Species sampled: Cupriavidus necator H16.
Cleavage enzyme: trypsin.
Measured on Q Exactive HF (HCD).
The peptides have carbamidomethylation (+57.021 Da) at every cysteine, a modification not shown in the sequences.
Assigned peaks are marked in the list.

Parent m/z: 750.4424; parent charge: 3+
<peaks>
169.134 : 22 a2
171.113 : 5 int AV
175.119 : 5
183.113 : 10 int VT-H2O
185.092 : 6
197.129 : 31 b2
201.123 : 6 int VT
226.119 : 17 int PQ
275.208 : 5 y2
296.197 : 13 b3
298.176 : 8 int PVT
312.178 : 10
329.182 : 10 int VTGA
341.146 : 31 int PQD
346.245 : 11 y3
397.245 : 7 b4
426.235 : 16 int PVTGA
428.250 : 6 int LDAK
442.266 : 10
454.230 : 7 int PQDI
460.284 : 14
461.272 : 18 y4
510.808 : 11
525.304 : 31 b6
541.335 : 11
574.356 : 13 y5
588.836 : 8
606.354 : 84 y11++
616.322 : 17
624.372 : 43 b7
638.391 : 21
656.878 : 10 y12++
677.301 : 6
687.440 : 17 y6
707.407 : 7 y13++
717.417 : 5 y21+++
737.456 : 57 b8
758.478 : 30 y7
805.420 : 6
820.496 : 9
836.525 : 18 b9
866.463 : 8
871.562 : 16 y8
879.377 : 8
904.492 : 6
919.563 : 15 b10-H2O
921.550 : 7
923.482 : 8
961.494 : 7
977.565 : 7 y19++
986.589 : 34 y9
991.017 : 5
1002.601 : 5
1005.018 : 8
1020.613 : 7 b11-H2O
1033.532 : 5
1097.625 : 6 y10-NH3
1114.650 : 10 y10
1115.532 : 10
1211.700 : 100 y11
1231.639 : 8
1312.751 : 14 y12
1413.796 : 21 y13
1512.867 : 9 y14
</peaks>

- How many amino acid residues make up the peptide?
  It contains 22 residues.

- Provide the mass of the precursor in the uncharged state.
  2248.305 Da. Working: subtract the proton mass 1.00728 from the m/z, then multiply by 3.

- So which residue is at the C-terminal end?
  Lysine (K)

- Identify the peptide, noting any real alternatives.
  {"VPVTGAVIVTTPQDIALLDAKK": "95%"}